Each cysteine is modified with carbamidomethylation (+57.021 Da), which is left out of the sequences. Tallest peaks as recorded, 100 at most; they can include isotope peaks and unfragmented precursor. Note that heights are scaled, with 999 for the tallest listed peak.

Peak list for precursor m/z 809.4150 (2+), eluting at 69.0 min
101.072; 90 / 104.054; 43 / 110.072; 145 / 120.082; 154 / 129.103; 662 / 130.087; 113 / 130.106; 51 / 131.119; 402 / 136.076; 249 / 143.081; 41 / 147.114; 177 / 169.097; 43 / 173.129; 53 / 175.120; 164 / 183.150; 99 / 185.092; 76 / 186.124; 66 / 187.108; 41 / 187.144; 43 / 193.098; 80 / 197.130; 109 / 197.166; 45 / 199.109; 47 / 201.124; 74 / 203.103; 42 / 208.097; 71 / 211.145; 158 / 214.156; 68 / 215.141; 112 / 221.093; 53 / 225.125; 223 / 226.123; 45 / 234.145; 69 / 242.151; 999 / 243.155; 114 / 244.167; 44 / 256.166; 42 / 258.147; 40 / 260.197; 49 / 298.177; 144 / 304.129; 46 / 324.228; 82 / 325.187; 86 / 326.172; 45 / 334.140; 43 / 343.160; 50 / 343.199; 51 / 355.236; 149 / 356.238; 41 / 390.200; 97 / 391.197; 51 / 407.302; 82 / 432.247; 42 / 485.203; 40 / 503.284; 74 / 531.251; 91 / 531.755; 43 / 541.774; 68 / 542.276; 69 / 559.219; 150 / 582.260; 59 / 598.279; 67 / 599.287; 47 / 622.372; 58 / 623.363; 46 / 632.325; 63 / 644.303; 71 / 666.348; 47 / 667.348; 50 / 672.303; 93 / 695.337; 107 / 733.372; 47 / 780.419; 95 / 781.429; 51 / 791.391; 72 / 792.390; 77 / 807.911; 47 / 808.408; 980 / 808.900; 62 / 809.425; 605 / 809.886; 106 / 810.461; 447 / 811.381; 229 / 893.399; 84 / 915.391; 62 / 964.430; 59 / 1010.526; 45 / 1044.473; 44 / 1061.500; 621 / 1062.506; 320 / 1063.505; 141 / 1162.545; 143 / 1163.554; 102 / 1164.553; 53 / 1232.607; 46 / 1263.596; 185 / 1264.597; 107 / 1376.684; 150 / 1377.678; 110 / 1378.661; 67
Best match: LQLTTPACTEINEK [0.99]
Mods: only the fixed ones | Mass error: +4.6 ppm | Bonds covered: 10 of 13 | Neutral mass: 1616.815 Da
Fragment assignments: 101.072: imm(Q) | 129.103: y1-H2O | 130.087: y1-NH3 | 130.106: y1-H2O+i | 147.114: y1 | 214.156: a2 | 225.125: b2-NH3 | 242.151: b2 | 243.155: b2+i | 258.147: y2-H2O | 325.187: QLT-H2O internal | 343.199: QLT internal | 355.236: b3 | 356.238: b3+i | 390.200: y3 | 503.284: y4 | 531.251: y9^2 | 531.755: y9^2+i | 559.219: PACTE internal | 632.325: y5 | 672.303: PACTEI internal | 733.372: y6 | 893.399: y7 | 1044.473: y9-NH3 | 1061.500: y9 | 1062.506: y9+i | 1063.505: y9+2i | 1162.545: y10 | 1163.554: y10+i | 1164.553: y10+2i | 1263.596: y11 | 1264.597: y11+i | 1376.684: y12 | 1377.678: y12+i

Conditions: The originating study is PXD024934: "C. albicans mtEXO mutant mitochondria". Species: Candida albicans. The digest was prepared with trypsin. Fragmentation by HCD; spectra measured on LTQ Orbitrap Elite.